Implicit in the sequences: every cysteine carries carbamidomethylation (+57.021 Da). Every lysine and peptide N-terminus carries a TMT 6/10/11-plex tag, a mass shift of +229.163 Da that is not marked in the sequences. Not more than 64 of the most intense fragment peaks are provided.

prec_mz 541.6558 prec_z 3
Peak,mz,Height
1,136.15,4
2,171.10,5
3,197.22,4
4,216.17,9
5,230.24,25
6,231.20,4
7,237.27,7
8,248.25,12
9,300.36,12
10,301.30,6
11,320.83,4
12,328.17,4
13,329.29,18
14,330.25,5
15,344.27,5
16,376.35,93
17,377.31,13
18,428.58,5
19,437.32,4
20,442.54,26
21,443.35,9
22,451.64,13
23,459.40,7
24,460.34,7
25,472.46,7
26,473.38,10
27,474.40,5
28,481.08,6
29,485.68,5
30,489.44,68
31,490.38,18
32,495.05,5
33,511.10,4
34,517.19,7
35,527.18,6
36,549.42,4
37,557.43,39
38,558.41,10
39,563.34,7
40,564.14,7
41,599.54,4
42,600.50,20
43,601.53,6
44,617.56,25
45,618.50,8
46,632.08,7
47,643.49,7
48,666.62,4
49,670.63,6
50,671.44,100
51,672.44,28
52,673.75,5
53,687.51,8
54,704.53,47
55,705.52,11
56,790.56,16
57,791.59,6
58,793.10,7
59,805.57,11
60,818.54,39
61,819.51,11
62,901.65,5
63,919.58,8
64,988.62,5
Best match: VIDNFTSQLK - secure, 99%
Modified residues: only the fixed ones; Chemical formula: C68[13C]8H125N15[15N]2O21; Intensity explained: 71%; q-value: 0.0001; Species: Homo sapiens; Observed mass: 1621.946 Da
Ion assignments:
b1	329.29
y1	376.35
y1+i	377.31
b2	442.54
b2+i	443.35
b6²⁺	460.34
y2-NH3	472.46
y2	489.44
y2+i	490.38
b3	557.43
b3+i	558.41
y3-H2O	599.54
y3-NH3	600.50
y3-NH3+i	601.53
y3	617.56
y3+i	618.50
a4	643.49
b4	671.44
b4+i	672.44
y4-NH3	687.51
y4	704.53
y4+i	705.52
y5	805.57
b5	818.54
b5+i	819.51
b6	919.58
b7-H2O	988.62

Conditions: Sampled organism(s): Homo sapiens. Enzyme: trypsin. Instrument: Orbitrap Fusion, HCD. Expect fragment mass errors of up to 0.5 m/z.